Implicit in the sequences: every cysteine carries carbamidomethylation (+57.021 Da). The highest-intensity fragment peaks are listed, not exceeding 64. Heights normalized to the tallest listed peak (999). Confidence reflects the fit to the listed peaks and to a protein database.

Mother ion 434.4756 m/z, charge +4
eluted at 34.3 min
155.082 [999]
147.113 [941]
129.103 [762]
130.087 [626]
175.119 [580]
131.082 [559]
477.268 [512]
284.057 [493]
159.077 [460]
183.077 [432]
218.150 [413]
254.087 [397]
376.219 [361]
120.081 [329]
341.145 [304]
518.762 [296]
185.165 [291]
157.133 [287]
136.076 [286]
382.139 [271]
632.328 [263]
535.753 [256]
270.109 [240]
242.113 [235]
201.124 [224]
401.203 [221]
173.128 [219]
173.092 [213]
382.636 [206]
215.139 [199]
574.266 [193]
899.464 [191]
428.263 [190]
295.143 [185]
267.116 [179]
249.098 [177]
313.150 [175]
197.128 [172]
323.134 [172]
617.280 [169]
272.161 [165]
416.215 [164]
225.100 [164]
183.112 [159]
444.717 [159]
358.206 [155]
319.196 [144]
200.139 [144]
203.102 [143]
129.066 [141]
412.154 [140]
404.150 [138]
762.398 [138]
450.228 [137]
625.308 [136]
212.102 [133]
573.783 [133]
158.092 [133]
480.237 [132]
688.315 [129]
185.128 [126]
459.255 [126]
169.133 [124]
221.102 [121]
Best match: EASALVQHHDAVTGTAK (prob. 99%)
Molecular formula: C73H119N23O26
Precursor error: +2.1 ppm
Intensity explained: 42%
Backbone bonds with an ion: 9 of 16
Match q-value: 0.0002
Taxon: Caenorhabditis elegans
Measured neutral mass: 1733.873 Da
Stretches of unproven order: E1-L5, V6-Q7, D10-V12
Fragment ions: {"129.103": "y1-H2O+", "130.087": "y1-NH3+", "147.113": "y1+", "173.092": "a2+", "183.077": "b2-H2O+", "200.139": "y2-H2O+", "201.124": "y2-NH3+", "218.150": "y2+", "270.109": "b3-H2O+", "272.161": "internal SAL", "319.196": "y3+", "341.145": "b4-H2O+", "358.206": "y4-H2O+", "376.219": "y4+", "450.228": "y9++", "459.255": "y5-H2O+", "477.268": "y5+", "518.762": "y10++", "535.753": "b10-H2O++", "573.783": "y11-H2O++", "632.328": "y12++", "762.398": "y8+", "899.464": "y9+"}

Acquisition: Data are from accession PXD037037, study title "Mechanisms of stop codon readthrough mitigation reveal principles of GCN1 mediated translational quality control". The study covers Caenorhabditis elegans and Homo sapiens. Digestion was done with trypsin. Fragmentation: HCD; instrument: Q Exactive HF.